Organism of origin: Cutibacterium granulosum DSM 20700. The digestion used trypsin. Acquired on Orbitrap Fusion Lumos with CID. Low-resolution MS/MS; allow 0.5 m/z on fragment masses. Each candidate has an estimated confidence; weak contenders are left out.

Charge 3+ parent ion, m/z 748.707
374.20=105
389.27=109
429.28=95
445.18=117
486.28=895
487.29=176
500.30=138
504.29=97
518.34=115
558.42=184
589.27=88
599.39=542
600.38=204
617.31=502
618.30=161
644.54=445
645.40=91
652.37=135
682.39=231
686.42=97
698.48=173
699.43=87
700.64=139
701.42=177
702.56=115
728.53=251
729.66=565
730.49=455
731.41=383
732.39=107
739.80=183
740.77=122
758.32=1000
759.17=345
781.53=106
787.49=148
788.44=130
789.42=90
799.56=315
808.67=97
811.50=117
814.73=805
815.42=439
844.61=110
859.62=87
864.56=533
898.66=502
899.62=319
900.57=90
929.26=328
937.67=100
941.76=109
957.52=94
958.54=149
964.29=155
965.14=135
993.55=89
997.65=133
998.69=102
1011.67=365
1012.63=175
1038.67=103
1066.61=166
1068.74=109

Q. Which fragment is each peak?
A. 504.29 (y4); 558.42 (y9(2+)); 644.54 (y11(2+) +GD); 729.66 (y13(2+) +GL); 758.32 (y14(2+) +G); 814.73 (y15(2+) +I); 964.29 (y18(2+) +AEV); 389.27 (b4); 518.34 (b5 +E); 617.31 (b6 +V); 787.49 (b8 +IG); 844.61 (b9 +G); 957.52 (b10 +L); 618.30 (b6 13C)

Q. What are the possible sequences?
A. IGFAEVIGGLGDQQAHFEAER (0.99)